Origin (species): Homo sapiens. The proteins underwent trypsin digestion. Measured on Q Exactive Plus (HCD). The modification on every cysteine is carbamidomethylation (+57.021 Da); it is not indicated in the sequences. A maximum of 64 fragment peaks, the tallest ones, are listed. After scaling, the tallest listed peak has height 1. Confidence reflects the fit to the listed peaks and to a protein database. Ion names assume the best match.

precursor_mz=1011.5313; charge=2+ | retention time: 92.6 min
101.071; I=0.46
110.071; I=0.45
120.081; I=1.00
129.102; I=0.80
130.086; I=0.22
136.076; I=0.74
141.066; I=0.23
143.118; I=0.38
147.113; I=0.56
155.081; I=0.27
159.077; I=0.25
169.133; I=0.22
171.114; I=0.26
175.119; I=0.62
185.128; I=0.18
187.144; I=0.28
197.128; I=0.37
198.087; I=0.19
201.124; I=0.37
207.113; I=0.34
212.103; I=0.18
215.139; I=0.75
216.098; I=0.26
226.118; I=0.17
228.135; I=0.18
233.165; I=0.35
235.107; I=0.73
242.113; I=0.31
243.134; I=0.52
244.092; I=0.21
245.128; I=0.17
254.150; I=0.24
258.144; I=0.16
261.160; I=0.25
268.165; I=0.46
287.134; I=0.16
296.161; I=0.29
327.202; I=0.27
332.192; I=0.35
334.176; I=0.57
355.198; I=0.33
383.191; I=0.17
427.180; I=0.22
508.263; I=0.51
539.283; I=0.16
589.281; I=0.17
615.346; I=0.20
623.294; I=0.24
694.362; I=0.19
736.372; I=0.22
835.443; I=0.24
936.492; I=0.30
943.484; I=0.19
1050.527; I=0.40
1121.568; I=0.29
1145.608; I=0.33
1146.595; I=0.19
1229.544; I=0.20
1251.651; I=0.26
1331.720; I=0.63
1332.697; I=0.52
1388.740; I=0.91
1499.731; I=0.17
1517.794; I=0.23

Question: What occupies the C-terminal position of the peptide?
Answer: The residue is arginine (R).

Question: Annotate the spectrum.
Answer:
y1+ +R 175.119
y3+ +FW 508.263
y4+ +D 623.294
y5+ +I 736.372
y6+ +V 835.443
y7+ +T 936.492
y8+ +N 1050.527
y9+ +A 1121.568
y11+ +PL 1331.720
y12+ +G 1388.740
b2+ +AY 235.107
b3+ +V 334.176
a2+ 207.113
internal-GPL 268.165
internal-TQG 287.134
imm(Q) 101.071
imm(F) 120.081
imm(Y) 136.076

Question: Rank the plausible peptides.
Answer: AYVATQGPLANTVIDFWR (prob. 0.99)

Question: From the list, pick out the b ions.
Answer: b2 and b3.

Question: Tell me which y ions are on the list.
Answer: y1, y3, y4, y5, y6, y7, y8, y9, y11 and y12.

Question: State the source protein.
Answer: Tyrosine-protein phosphatase non-receptor type 12 (PTPN12, Q05209), residues 102 to 119.